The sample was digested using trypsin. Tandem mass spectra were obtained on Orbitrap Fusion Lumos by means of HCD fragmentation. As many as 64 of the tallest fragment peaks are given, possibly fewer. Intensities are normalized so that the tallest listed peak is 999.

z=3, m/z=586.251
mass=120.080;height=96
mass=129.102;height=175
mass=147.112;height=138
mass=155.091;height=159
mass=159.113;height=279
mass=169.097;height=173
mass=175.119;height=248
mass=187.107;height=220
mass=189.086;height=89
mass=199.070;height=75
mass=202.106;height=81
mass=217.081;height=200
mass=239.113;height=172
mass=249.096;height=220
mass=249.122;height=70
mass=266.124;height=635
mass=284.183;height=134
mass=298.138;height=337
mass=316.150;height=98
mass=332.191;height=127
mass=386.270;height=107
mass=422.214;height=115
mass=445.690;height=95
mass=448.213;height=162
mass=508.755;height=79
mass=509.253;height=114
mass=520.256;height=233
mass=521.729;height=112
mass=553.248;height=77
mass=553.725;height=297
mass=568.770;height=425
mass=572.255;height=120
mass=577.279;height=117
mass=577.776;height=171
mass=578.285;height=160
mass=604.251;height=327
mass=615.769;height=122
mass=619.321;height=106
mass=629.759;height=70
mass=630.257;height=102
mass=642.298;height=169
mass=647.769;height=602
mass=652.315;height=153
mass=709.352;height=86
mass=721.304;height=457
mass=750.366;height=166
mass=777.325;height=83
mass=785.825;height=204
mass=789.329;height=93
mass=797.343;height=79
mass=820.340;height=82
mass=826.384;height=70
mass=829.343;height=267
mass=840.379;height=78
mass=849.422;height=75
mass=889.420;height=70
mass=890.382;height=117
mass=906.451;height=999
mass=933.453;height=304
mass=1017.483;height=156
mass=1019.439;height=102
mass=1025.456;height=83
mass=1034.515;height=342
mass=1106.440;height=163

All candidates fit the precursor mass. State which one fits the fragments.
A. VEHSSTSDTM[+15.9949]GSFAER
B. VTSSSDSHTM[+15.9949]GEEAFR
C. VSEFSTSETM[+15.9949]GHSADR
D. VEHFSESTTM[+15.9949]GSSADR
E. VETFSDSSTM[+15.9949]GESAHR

C

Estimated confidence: high, 99%
Explained peaks: 120.080 is Imm-F; 159.113 is a2; 169.097 is b2-H2O; 175.119 is y1; 187.107 is b2; 298.138 is b3-H2O; 316.150 is b3; 445.690 is y8++; 448.213 is y4; 521.729 is y10-CH4SO++; 553.725 is y10++; 572.255 is y11-CH4SO++; 604.251 is y11++; 615.769 is y12-CH4SO++; 642.298 is y6; 647.769 is y12++; 721.304 is y13++; 777.325 is y14-NH3++; 785.825 is y14++; 789.329 is y7; 797.343 is y15-CH4SO++; 820.340 is y15-H2O++; 826.384 is y8-CH4SO; 829.343 is y15++; 890.382 is y8; 1019.439 is y9; 1106.440 is y10